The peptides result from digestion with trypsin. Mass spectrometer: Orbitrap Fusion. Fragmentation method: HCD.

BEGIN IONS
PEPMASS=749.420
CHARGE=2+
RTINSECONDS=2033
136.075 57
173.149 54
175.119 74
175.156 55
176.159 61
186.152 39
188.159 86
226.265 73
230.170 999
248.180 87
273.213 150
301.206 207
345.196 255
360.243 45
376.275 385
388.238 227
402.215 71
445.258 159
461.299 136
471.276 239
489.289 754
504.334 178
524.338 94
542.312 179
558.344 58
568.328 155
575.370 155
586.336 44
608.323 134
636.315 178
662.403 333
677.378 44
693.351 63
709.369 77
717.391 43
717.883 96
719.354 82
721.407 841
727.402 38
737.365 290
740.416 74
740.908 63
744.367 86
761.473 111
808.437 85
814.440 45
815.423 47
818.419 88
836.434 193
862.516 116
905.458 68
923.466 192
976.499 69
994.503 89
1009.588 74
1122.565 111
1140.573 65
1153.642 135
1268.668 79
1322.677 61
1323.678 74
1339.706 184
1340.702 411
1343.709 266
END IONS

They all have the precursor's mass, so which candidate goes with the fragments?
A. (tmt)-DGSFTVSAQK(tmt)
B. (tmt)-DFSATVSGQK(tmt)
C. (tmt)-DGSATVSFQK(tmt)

A, peptide (tmt)-DGSFTVSAQK(tmt).

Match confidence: very strong
Interpreted peaks: y1 at 376.275, y2 at 504.334, y3 at 575.370, y4 at 662.403, y5 at 761.473, y6 at 862.516, y7 at 1009.588, y9 at 1153.642, b1 at 345.196, b2 at 402.215, b4 at 636.315, b5 at 737.365, b6 at 836.434, b7 at 923.466, b8 at 994.503, b9 at 1122.565, y3-NH3 at 558.344, b5-H2O at 719.354, b6-H2O at 818.419, b7-H2O at 905.458, b8-H2O at 976.499, a4 at 608.323, a5 at 709.369, a6 at 808.437, precursor-H2O++ at 740.416, precursor-NH3++ at 740.908, whole tag at 230.170